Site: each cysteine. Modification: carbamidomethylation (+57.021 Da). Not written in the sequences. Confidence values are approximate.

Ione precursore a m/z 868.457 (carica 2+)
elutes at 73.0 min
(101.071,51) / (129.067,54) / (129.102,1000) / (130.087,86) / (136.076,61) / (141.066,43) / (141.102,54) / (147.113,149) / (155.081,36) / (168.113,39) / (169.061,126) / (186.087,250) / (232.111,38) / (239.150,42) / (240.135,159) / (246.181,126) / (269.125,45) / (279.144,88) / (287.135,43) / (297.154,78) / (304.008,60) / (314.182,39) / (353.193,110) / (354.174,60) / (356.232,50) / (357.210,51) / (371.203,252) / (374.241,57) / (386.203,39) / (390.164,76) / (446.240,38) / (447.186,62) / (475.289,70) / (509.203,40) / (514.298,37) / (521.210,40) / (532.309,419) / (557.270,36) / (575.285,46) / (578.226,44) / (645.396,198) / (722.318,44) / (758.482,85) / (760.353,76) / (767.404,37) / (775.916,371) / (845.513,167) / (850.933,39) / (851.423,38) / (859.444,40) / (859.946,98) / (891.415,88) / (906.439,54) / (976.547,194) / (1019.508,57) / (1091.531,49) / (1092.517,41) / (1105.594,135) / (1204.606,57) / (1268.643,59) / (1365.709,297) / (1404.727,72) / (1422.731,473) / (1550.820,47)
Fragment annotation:
101.071	imm(Q)
129.102	y1-H2O
130.087	y1-NH3
136.076	imm(Y)
147.113	y1
155.081	int. GP
169.061	b2-NH3
186.087	b2
246.181	y2
269.125	int. GTQ-H2O
287.135	int. GTQ
297.154	b3-NH3
314.182	b3
353.193	b4-H2O
354.174	b4-NH3
356.232	y3-H2O
357.210	y3-NH3
371.203	b4
374.241	y3
386.203	int. GTQV
390.164	int. PYE
446.240	int. KGPY
447.186	int. GPYE
475.289	y4
514.298	y5-H2O
521.210	int. PYEM
532.309	y5
645.396	y6
758.482	y7
760.353	b7
767.404	y14-NH3^2
775.916	y14^2
845.513	y8
859.444	prec-H2O^2
859.946	prec-NH3^2
891.415	b8
976.547	y9
1091.531	b10
1105.594	y10
1204.606	b11
1268.643	y11
1365.709	y12
1404.727	y13-H2O
1422.731	y13
1550.820	y14
Potential peptides:
- GQKGPYEMSLIGTQVK (secure, 99%)
Modified residues: none; Formula: C76H126N20O24S; Explained intensity: 86%; Cleavages seen: 14 of 15; From protein: Membrane-bound hydrogenase 1 large subunit (hyaB, A0AAI8QGT9); Organism: Helicobacter cinaedi; Precursor neutral mass: 1734.899 Da; Order not fixed by the main ion series: G1-Q2

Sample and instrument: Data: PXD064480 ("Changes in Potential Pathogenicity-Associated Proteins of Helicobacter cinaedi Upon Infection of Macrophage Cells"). Sample: Helicobacter cinaedi CCUG 18818 = ATCC BAA-847. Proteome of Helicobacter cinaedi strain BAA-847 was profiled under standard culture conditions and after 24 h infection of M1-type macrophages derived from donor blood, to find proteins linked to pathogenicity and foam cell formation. Sample details: strain: ATCC BAA-847. Peptides were produced with trypsin as the protease. Tandem mass spectra were obtained on Q Exactive HF.